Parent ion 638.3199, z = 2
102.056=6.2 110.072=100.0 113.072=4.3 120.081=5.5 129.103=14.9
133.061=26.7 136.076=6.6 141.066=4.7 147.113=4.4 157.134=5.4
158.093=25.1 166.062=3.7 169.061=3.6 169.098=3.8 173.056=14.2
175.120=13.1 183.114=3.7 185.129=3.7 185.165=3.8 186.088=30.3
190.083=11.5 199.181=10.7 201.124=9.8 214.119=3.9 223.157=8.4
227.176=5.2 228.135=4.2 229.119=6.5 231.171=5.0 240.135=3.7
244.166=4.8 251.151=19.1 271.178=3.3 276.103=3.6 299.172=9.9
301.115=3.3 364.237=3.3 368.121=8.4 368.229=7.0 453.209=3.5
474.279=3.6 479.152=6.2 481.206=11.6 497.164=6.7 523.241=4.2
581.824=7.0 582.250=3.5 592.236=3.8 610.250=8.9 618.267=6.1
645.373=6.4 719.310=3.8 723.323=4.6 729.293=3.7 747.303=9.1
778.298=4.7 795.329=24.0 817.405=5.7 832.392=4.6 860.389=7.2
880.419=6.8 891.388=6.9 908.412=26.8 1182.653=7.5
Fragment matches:
y2 +IV 231.171
y3 +H 368.229
b2 +NA 186.088
b3 +I 299.172
b7 795.329
b8 +I 908.412
b9^2 +H 523.241
b2-NH3 169.061
b7-NH3 778.298
b8-NH3 891.388
a2 158.093
a3 271.178
a8 880.419
int AI-CO 157.134
int AI 185.129
int DI-CO 201.124
int IH-CO 223.157
int DI 229.119
int IH 251.151
int IHI 364.237
int HDD 368.121
int HDDI 481.206
int EHDD 497.164
immonium E 102.056
immonium H 110.072
Peptide: NAIEHDDIHIV 0.98
Elemental formula: C55H86N16O19
Precursor mass error: -0.2 ppm
Matched intensity: 58%
Cleavages seen: 5 of 10
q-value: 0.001
Protein: Glyceraldehyde-3-phosphate dehydrogenase (gpd-1, P54118)

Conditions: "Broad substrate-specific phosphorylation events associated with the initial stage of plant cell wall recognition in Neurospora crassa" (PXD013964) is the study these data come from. The sample derives from Neurospora crassa. Digestion enzyme: trypsin. Acquisition instrument: Q Exactive.